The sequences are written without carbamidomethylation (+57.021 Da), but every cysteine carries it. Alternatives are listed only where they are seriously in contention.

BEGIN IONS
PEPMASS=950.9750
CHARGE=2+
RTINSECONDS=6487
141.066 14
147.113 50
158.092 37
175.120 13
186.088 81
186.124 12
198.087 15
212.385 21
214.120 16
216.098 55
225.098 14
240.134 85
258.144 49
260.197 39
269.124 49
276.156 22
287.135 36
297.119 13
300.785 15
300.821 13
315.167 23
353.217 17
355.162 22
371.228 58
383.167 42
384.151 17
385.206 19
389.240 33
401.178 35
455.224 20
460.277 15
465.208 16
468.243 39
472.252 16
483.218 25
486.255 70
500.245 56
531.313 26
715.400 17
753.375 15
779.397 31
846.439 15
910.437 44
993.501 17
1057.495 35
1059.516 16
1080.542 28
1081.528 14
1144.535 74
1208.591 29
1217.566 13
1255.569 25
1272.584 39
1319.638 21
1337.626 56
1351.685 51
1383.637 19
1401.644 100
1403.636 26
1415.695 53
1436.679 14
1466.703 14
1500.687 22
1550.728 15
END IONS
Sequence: EKLDPTGM[+15.9949]FLNSYLEK (confidence 0.99)
Modified residues: oxidation on M8; Formula: C85H133N19O28S; Error: +3.5 ppm; Matched intensity: 28%; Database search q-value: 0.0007; Protein: L-gulonolactone oxidase (Gulo, P10867); Position in protein: 422-437; Taxon: Rattus norvegicus; Residues whose order the peaks leave open: E1-K2, P5-L10, N11-Y13
Assignments: y1 = 147.113, y2 = 276.156, y3 = 389.240, y6 = 753.375, y12 = 1415.695, b2 = 258.144, b3 = 371.228, b4 = 486.255, y12-CH4SO = 1351.685, b2-H2O = 240.134, b3-H2O = 353.217, b4-H2O = 468.243, int LNS = 315.167

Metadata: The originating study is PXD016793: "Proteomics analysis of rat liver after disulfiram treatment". Sample origin: Rattus norvegicus. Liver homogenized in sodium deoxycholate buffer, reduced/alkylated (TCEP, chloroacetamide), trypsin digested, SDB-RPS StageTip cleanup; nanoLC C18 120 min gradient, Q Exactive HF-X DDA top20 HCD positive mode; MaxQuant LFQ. Proteins were digested with trypsin. The experiment used HCD for fragmentation.